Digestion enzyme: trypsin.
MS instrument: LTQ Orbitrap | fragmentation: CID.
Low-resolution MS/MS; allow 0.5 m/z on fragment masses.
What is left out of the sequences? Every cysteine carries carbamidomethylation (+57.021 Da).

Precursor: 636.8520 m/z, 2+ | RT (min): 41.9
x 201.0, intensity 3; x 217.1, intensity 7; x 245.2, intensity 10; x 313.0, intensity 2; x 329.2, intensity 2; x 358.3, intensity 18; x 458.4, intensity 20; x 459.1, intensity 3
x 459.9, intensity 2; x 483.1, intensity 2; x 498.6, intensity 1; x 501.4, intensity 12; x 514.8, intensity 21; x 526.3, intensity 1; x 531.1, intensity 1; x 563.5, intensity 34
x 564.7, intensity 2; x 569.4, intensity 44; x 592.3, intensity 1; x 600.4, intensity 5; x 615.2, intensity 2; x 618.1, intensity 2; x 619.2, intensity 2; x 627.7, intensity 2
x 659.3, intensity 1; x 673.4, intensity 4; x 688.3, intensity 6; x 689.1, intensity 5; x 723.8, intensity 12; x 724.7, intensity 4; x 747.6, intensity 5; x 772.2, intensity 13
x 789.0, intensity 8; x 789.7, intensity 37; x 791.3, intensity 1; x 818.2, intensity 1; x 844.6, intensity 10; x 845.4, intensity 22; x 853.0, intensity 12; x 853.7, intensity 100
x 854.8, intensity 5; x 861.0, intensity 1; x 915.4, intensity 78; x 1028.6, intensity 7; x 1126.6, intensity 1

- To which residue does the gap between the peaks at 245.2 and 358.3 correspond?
  A difference of 113.1 is observed; it matches leucine or isoleucine (L/I), residue mass 113.1.

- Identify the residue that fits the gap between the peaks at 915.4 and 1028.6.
  That is a gap of 113.2, so it matches leucine or isoleucine (L/I) (residue mass 113.1).

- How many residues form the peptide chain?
  It contains 11 residues.

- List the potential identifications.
  MLLPAFVPQEK (0.99)

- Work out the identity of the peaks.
  y4 (501.4); y5 (600.4); y6 (747.6); y8 (915.4); y8^2+ (458.4); y9 (1028.6); y9^2+ (514.8); b2 (245.2); b3 (358.3); b5 (526.3); b6 (673.4); b10 (1126.6); a2 (217.1)

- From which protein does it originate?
  Putative PIN and TRAM-domain containing protein (CLNEO_12460, A0A136WFJ2, Anaerotignum neopropionicum), residues 145 to 155.

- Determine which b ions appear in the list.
  b2, b3, b5, b6 and b10.